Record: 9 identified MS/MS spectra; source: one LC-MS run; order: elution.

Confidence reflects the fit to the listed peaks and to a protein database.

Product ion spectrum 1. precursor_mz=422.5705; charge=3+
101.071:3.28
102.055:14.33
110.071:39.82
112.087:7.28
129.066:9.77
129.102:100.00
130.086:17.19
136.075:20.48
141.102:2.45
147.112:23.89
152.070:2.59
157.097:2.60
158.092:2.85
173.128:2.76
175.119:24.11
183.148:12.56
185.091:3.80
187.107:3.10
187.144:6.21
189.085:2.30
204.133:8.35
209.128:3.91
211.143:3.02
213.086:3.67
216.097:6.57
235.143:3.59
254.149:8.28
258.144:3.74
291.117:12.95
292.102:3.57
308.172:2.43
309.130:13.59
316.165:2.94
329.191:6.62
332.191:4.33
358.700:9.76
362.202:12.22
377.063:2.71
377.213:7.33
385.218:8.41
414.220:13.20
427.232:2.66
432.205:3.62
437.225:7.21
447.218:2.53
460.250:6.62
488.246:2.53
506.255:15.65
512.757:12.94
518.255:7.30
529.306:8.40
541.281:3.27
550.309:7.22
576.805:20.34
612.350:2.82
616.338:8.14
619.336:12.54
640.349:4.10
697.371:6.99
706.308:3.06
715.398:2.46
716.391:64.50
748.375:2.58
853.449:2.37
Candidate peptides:
- LKGNHPIETTR [99%]
Assigned peaks: 175.12 = y1 | 377.21 = y3 | 506.26 = y4 | 619.34 = y5 | 716.39 = y6 | 358.70 = y6^2 | 853.45 = y7 | 427.23 = y7^2 | 512.76 = y9^2 | 576.81 = y10^2 | 550.31 = b5 | 158.09 = y1-17 | 488.25 = y4-18 | 141.10 = b3-18^2 | 309.13 = int(GNH) | 437.23 = int(KGNH) | 102.06 = immonium E | 110.07 = immonium H | 112.09 = immonium R-17

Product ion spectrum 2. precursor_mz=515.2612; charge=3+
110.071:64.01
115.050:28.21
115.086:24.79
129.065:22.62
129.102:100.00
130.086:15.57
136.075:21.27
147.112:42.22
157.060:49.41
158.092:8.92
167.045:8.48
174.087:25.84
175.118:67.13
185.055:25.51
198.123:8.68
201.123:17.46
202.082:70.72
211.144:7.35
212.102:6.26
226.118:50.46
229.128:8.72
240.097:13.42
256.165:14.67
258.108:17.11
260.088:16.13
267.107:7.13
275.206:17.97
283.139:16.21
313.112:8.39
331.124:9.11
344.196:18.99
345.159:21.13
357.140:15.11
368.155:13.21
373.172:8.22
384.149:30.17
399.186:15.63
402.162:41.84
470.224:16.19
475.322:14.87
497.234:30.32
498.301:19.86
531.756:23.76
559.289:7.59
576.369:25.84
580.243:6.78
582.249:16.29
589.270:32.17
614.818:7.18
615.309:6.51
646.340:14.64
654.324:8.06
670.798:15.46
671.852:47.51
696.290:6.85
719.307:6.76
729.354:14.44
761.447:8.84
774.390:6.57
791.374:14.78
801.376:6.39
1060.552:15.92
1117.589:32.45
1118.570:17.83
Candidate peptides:
- SNPQGPSDNATSIKK [99%]
Assigned peaks: 147.11 = y1 | 275.21 = y2 | 475.32 = y4 | 576.37 = y5 | 761.45 = y7 | 1060.55 = y10 | 1117.59 = y11 | 559.29 = y11^2 | 671.85 = y13^2 | 202.08 = b2 | 129.10 = y1-18 | 130.09 = y1-17 | 614.82 = y12-17^2 | 185.06 = b2-17 | 174.09 = a2 | 283.14 = int(PQG) | 357.14 = int(GPSD) | 402.16 = int(DNAT) | 582.25 = int(PQGPSD)

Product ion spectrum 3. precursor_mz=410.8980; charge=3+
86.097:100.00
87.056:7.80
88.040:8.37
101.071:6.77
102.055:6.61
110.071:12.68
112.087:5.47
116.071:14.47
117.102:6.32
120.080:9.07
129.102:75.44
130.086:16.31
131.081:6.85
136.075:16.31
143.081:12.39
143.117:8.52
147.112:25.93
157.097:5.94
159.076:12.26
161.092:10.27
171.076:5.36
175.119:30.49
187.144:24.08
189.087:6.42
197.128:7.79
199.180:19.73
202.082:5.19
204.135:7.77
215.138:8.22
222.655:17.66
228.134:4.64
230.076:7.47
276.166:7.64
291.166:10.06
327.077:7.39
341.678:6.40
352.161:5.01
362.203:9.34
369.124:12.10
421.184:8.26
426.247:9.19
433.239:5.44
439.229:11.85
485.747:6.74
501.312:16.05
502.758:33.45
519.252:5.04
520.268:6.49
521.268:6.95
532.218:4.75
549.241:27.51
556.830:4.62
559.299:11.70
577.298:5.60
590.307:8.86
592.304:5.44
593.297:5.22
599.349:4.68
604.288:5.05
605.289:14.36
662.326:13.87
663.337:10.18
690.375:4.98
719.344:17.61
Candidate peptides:
- IISKDDDLRR [90%]
Assigned peaks: 175.12 = y1 | 222.66 = y3^2 | 502.76 = y8^2 | 559.30 = y9^2 | 520.27 = b9-17^2 | 199.18 = a2 | 86.10 = immonium L/I | 88.04 = immonium D | 112.09 = immonium R-17

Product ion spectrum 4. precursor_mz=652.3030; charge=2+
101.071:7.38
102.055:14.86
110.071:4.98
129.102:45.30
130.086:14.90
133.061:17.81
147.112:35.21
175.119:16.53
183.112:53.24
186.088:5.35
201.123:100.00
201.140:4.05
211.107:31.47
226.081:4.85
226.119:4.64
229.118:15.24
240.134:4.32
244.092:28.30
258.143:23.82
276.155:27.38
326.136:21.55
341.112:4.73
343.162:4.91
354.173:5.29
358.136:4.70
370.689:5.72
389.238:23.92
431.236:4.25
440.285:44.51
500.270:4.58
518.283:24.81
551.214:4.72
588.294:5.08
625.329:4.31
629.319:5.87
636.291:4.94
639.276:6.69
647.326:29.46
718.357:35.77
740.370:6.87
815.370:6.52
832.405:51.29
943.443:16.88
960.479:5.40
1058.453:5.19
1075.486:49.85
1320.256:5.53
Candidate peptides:
- EVDQNAEEIEK [99%]
Assigned peaks: 147.11 = y1 | 276.16 = y2 | 389.24 = y3 | 518.28 = y4 | 647.33 = y5 | 718.36 = y6 | 832.41 = y7 | 1075.49 = y9 | 229.12 = b2 | 129.10 = y1-18 | 130.09 = y1-17 | 258.14 = y2-18 | 500.27 = y4-18 | 629.32 = y5-18 | 815.37 = y7-17 | 943.44 = y8-17 | 1058.45 = y9-17 | 211.11 = b2-18 | 326.14 = b3-18 | 639.28 = b6-18 | 102.06 = a1 | 201.12 = a2 | 186.09 = int(NA) | 244.09 = int(DQ) | 343.16 = int(VDQ) | 358.14 = int(DQN) | 101.07 = immonium Q

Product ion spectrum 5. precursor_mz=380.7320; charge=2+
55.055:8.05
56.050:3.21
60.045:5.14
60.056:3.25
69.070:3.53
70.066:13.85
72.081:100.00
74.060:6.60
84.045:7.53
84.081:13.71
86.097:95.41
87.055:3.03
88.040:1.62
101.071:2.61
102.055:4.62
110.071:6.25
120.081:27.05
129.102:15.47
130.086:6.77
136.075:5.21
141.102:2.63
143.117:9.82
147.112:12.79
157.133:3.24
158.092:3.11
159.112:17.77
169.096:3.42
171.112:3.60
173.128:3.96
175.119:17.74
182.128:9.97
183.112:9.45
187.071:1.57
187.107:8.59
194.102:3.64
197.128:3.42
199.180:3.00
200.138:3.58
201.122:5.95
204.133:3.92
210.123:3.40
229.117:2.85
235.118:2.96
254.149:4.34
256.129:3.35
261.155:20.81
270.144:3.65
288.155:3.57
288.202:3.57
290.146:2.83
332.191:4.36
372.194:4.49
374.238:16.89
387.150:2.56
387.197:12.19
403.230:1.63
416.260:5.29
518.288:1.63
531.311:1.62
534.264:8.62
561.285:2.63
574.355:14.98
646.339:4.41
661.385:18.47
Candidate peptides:
- VSSIIGGK [99%]
Assigned peaks: 147.11 = y1 | 204.13 = y2 | 261.16 = y3 | 374.24 = y4 | 574.36 = y6 | 661.39 = y7 | 187.11 = b2 | 129.10 = y1-18 | 130.09 = y1-17 | 169.10 = b2-18 | 256.13 = b3-18 | 159.11 = a2 | 143.12 = int(IG-28) | 171.11 = int(IG) | 173.13 = int(SI-28) | 183.11 = int(SI-18) | 201.12 = int(SI) | 270.14 = int(SSI-18) | 288.16 = int(SSI) | 60.05 = immonium S | 72.08 = immonium V | 84.08 = immonium K-17 | 86.10 = immonium L/I

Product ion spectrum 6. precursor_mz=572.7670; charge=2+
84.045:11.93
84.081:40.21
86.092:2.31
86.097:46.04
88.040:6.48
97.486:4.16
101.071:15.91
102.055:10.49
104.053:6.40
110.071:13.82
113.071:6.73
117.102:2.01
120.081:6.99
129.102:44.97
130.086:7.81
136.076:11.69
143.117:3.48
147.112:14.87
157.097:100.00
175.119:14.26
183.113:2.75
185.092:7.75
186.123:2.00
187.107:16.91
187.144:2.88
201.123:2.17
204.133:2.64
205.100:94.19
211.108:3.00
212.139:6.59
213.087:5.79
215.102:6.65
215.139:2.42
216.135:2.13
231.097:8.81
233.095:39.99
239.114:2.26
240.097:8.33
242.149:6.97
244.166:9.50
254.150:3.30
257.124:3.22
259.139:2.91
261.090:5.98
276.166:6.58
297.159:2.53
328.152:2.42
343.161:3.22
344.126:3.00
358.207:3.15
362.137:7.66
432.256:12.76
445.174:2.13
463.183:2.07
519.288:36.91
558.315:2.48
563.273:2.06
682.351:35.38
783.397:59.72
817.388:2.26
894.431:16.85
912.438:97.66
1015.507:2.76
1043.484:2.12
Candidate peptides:
- TMETYSGVTR [99%]
Assigned peaks: 175.12 = y1 | 276.17 = y2 | 432.26 = y4 | 519.29 = y5 | 682.35 = y6 | 783.40 = y7 | 912.44 = y8 | 1043.48 = y9 | 233.10 = b2 | 362.14 = b3 | 463.18 = b4 | 259.14 = y2-17 | 358.21 = y3-17 | 894.43 = y8-18 | 344.13 = b3-18 | 445.17 = b4-18 | 205.10 = a2 | 129.10 = int(GV-28) | 157.10 = int(GV) | 183.11 = int(VT-18) | 201.12 = int(VT) | 213.09 = int(ET-18) | 231.10 = int(ET) | 261.09 = int(ME) | 84.05 = immonium E-18 | 102.06 = immonium E | 104.05 = immonium M | 136.08 = immonium Y

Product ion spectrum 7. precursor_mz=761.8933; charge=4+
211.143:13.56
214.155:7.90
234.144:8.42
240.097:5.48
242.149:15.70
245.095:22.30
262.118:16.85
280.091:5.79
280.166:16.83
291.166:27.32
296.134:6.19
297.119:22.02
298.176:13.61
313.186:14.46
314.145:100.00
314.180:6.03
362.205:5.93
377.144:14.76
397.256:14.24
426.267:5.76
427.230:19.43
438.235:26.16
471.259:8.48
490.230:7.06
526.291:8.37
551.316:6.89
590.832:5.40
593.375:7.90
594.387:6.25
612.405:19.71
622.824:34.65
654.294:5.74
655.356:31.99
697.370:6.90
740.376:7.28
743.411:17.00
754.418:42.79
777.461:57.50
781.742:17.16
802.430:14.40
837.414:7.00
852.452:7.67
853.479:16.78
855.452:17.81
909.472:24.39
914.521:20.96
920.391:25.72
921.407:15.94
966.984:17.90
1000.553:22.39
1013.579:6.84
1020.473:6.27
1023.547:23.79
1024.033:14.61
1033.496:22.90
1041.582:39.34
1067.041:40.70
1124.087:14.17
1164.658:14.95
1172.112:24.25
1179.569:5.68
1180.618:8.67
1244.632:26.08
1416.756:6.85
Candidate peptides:
- NAQLSTSPLSLDNTSVHDHIHPSPVHLK [99%]
Assigned peaks: 397.26 = y3 | 593.38 = y5 | 777.46 = y7 | 914.52 = y8 | 1164.66 = y10 | 1416.76 = y12 | 852.45 = y15^2 | 909.47 = y16^2 | 966.98 = y17^2 | 1067.04 = y19^2 | 1172.11 = y21^2 | 781.74 = y21^3 | 314.15 = b3 | 427.23 = b4 | 296.13 = b3-18 | 297.12 = b3-17 | 280.17 = int(SPL-18) | 298.18 = int(SPL) | 313.19 = int(AQL)

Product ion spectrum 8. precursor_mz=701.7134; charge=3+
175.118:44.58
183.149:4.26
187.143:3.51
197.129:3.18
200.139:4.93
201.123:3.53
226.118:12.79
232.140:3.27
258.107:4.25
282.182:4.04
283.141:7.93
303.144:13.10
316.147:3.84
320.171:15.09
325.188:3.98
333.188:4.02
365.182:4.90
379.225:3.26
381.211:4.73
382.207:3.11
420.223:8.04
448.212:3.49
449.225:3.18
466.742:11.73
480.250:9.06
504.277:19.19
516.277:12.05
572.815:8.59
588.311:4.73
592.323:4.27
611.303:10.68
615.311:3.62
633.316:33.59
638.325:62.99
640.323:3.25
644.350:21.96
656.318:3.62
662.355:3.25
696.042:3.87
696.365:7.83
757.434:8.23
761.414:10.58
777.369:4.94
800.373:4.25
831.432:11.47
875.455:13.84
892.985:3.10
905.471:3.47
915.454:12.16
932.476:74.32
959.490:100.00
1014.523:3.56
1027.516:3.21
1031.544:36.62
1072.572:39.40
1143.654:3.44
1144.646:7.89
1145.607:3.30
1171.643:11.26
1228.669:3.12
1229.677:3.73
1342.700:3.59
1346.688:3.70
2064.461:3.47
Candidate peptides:
- YRPQVLSDIVGNKETIDR [99%]
Assigned peaks: 175.12 = y1 | 504.28 = y4 | 633.32 = y5 | 761.41 = y6 | 381.21 = y6^2 | 875.46 = y7 | 932.48 = y8 | 466.74 = y8^2 | 1031.54 = y9 | 516.28 = y9^2 | 572.82 = y10^2 | 1346.69 = y12 | 320.17 = b2 | 644.35 = b5 | 757.43 = b6 | 379.23 = b6^2 | 959.49 = b8 | 480.25 = b8^2 | 1072.57 = b9 | 1171.64 = b10 | 1228.67 = b11 | 1342.70 = b12 | 615.31 = y5-18 | 915.45 = y8-17 | 1014.52 = y9-17 | 303.14 = b2-17 | 1143.65 = a10 | 201.12 = int(LS) | 226.12 = int(PQ) | 316.15 = int(LSD) | 325.19 = int(PQV) | 1229.68 = b11 isotope

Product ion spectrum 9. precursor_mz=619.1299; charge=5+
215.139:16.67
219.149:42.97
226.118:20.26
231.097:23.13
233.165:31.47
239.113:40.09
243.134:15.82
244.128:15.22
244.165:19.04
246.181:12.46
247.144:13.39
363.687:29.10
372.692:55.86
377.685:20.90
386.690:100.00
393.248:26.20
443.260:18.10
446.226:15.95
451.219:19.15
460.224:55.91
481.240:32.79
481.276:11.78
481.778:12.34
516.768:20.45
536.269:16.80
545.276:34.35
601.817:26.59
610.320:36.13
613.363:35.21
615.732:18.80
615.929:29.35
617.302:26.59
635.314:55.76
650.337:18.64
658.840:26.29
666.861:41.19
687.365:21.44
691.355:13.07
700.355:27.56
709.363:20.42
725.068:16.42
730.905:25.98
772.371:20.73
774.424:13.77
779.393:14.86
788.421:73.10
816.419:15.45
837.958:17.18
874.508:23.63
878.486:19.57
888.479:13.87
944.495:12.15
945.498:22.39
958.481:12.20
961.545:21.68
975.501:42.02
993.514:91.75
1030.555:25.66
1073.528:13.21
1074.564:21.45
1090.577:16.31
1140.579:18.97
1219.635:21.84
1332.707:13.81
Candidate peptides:
- HTELPGHFIGLNTVDKLEESPLRDFVK [99%]
Assigned peaks: 246.18 = y2 | 393.25 = y3 | 874.51 = y7 | 961.55 = y8 | 481.28 = y8^2 | 1090.58 = y9 | 1219.64 = y10 | 610.32 = y10^2 | 1332.71 = y11 | 666.86 = y11^2 | 730.91 = y12^2 | 788.42 = y13^2 | 837.96 = y14^2 | 888.48 = y15^2 | 945.50 = y16^2 | 1030.56 = y18^2 | 687.37 = y18^3 | 725.07 = y19^3 | 239.11 = b2 | 481.24 = b4 | 635.31 = b6 | 772.37 = b7 | 386.69 = b7^2 | 460.22 = b8^2 | 516.77 = b9^2 | 545.28 = b10^2 | 601.82 = b11^2 | 658.84 = b12^2 | 709.36 = b13^2 | 816.42 = b15^2 | 617.30 = b6-18 | 377.69 = b7-18^2 | 451.22 = b8-18^2 | 536.27 = b10-18^2 | 700.36 = b13-18^2 | 615.73 = precursor-17^5 | 215.14 = int(EL-28) | 219.15 = int(FV-28) | 231.10 = int(TE) | 243.13 = int(EL) | 244.13 = int(DK) | 247.14 = int(FV) | 481.78 = y8^2 isotope | 615.93 = precursor-17^5 isotope

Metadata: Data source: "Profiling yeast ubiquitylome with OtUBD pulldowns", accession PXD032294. The material is from Saccharomyces cerevisiae. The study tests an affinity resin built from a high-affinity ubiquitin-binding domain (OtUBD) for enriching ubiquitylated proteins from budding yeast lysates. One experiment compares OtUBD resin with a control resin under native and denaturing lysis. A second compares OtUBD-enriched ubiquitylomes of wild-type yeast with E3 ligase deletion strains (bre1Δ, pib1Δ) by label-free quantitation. Recorded for this sample: material: whole cell lysate, affinity pulldown eluate; medium: YPD; time: mid-exponential phase. Enzyme: trypsin. Acquisition instrument: Q Exactive.